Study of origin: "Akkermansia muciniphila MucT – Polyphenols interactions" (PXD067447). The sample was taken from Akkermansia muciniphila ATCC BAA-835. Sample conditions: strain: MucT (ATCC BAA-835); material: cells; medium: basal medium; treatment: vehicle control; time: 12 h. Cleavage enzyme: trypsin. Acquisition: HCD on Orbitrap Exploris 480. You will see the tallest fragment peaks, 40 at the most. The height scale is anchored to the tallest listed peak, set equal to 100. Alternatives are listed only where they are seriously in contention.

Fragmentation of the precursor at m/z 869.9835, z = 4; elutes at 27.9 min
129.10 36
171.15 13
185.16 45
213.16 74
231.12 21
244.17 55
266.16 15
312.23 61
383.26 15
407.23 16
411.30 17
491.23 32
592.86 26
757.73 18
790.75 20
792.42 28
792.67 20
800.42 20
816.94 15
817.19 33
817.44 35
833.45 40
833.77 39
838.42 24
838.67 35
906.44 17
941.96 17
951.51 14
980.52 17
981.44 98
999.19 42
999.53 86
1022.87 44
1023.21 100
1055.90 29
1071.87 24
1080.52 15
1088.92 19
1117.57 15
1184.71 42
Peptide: LVVVAGSAGNGKEERPTPMVDGKPGLAGGIVIYPK (about even, 60%)
Precursor neutral mass: 3475.905 Da
Matched peaks:
129.10 36 y1-H2O
171.15 13 ?
185.16 45 a2
213.16 74 b2
231.12 21 ?
244.17 55 y2
266.16 15 ?
312.23 61 b3
383.26 15 ?
407.23 16 y3
411.30 17 b4
491.23 32 ?
592.86 26 y12^2+
757.73 18 ?
790.75 20 ?
792.42 28 ?
792.67 20 ?
800.42 20 ?
816.94 15 y33^4+
817.19 33 y33^4+ 13C
817.44 35 y33^4+ 13C2
833.45 40 b17^2+
833.77 39 ?
838.42 24 ?
838.67 35 ?
906.44 17 ?
941.96 17 ?
951.51 14 ?
980.52 17 ?
981.44 98 ?
999.19 42 y30^3+
999.53 86 y30^3+ 13C
1022.87 44 y31^3+
1023.21 100 y31^3+ 13C
1055.90 29 y32^3+
1071.87 24 ?
1080.52 15 ?
1088.92 19 y33^3+
1117.57 15 ?
1184.71 42 y12